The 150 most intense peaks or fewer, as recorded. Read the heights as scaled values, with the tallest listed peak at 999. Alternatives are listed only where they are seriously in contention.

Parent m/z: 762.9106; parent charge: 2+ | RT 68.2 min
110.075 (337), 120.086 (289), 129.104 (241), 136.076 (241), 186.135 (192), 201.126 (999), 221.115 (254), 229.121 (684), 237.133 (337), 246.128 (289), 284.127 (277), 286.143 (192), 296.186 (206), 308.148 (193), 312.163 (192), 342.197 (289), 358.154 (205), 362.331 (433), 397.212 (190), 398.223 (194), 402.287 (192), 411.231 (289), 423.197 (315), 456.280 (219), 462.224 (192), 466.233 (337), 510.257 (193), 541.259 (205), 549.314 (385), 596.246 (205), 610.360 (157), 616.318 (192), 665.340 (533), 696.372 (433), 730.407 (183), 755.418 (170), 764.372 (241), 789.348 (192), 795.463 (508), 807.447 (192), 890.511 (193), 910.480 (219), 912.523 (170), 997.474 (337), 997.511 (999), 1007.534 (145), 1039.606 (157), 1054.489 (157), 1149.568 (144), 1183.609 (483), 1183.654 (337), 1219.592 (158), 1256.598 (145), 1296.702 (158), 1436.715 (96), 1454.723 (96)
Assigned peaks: 201.126 -> a2; 229.121 -> b2; 342.197 -> b3; 398.223 -> y6^2; 411.231 -> b4-18; 549.314 -> y4; 696.372 -> y5; 795.463 -> y6; 910.480 -> y7; 997.511 -> y8; 1183.609 -> y10; 1296.702 -> y11
Interpretation: DILSVSDVFFQVR (prob. 0.99)
Modified residues: none
Calculated monoisotopic mass: 1523.7984 Da
Error: +5.4 ppm
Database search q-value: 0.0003
Protein: Tudor domain-containing protein 6 (Tdrd6, P61407)
Organism: Mus musculus
Precursor neutral mass: 1523.807 Da
Order taken from the database: D1-I2, S4-V5, F10-R13

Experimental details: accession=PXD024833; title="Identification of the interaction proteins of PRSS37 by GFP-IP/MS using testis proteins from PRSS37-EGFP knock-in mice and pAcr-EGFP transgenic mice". Derived from Mus musculus. Sample conditions: material: testis; genotype: pAcr-EGFP transgenic; extract: anti-GFP immunoprecipitation. The enzyme used for digestion was trypsin. Instrument | TripleTOF 5600.